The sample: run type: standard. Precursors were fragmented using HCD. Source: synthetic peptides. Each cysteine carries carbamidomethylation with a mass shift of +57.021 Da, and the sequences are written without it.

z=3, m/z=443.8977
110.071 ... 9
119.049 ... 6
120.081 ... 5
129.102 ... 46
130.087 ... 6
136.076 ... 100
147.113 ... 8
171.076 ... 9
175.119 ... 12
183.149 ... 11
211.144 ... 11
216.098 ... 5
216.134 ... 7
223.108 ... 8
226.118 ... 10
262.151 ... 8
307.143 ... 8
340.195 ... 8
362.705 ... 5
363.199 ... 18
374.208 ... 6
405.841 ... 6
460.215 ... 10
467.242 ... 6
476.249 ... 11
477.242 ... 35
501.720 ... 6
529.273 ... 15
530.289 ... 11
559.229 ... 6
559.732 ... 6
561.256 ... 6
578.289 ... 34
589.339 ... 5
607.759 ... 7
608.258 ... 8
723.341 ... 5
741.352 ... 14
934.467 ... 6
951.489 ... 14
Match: YSKPLYTNTSR
Est. probability: 99%
Chemical formula: C59H92N16O19 | Calculated mass: 1328.6725 Da | Cleavages seen: 8 of 10 | Order not shown by the fragments: Y1-K3
Marked peaks: 136.08 (Y immonium) | 477.24 (y4) | 578.29 (y5) | 363.20 (y3) | 951.49 (y8) | 741.35 (y6) | 175.12 (y1) | 211.14 (PL internal) | 183.15 (PL-CO internal) | 476.25 (b4) | 460.22 (y4-NH3) | 262.15 (y2) | 223.11 (a2) | 216.13 (SK internal) | 467.24 (y8-H2O 2+) | 374.21 (PLY internal) | 934.47 (y8-NH3) | 723.34 (y6-H2O) | 216.10 (TN internal) | 589.34 (b5)